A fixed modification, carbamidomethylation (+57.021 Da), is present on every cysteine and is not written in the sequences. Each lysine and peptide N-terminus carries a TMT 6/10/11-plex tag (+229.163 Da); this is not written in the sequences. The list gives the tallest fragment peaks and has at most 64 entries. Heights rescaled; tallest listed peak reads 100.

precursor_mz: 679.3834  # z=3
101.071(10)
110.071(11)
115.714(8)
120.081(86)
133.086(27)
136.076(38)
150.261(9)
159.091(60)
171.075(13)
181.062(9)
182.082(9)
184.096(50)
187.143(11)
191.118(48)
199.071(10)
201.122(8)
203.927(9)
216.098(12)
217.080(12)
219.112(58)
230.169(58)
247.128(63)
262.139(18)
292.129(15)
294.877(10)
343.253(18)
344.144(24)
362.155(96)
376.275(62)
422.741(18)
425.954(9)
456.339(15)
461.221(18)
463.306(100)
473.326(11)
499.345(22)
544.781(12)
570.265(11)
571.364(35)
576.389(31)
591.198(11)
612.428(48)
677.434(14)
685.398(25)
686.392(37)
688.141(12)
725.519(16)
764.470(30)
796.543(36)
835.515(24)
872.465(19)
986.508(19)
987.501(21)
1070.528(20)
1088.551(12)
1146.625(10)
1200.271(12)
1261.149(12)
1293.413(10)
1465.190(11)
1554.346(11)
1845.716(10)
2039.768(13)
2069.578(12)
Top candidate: LLDN(deam)WDTLASTLSK
Reliability: 99%
Modifications: deamidation on N4
Precursor error: +2.0 ppm
Matched intensity: 36%
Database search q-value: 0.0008
Taxon: Bos taurus
Precursor neutral mass: 2035.128 Da
Order taken from the database: none
Explained peaks: 463.306 -> y2+ | 376.275 -> y1+ | 159.091 -> imm W | 230.169 -> tag ion | 686.392 -> b4+ | 571.364 -> b3+ | 576.389 -> y3+ | 764.470 -> y5+ | 835.515 -> y6+ | 344.144 -> LDN(deam) internal | 987.501 -> b6+ | 1070.528 -> b7-H2O+ | 872.465 -> b5+ | 343.253 -> b1+ | 456.339 -> b2+ | 677.434 -> y4+ | 1088.551 -> b7+

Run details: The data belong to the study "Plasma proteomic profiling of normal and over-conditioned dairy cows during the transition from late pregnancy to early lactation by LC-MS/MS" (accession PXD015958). Derived from Bos taurus. Recorded for this sample: strain: Holstein; material: blood plasma. Protein cleavage by trypsin. The mass spectrometer was Q Exactive Plus.